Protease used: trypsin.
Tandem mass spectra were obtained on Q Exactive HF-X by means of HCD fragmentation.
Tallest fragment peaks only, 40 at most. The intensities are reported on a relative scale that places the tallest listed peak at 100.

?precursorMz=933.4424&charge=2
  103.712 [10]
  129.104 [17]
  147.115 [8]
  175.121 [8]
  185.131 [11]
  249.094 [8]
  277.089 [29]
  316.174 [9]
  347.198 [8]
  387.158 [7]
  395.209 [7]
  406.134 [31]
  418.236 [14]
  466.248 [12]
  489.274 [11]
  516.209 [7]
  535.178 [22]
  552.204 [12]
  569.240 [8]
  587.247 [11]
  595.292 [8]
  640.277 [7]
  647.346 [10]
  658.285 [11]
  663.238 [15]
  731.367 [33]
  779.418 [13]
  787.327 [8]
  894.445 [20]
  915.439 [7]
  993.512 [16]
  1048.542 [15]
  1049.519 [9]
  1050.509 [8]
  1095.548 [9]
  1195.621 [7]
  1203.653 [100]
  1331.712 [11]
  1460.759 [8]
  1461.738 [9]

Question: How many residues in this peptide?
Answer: Peptide length = 16 residues.

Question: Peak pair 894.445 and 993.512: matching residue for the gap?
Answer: The separation is 99.067, consistent with valine (V) at residue mass 99.068.

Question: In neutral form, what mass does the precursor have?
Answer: The expression (m/z − 1.00728) × 2 evaluates to 1864.870 Da.

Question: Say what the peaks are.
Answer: 175.121: y1 +R, 395.209: y3 +GY, 466.248: y4 +A, 595.292: y5 +E, 779.418: y7 +AL, 894.445: y8 +D, 993.512: y9 +V, 1203.653: y11 +PI, 1331.712: y12 +Q, 1460.759: y13 +E, 277.089: b2 +M(ox)E, 406.134: b3 +E, 535.178: b4 +E, 663.238: b5 +Q, 249.094: a2, 185.131: internal AL, 387.158: internal EEQ

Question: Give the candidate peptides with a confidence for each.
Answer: M(ox)EEEQPIVDALEAGYR
How sure: very likely, 90%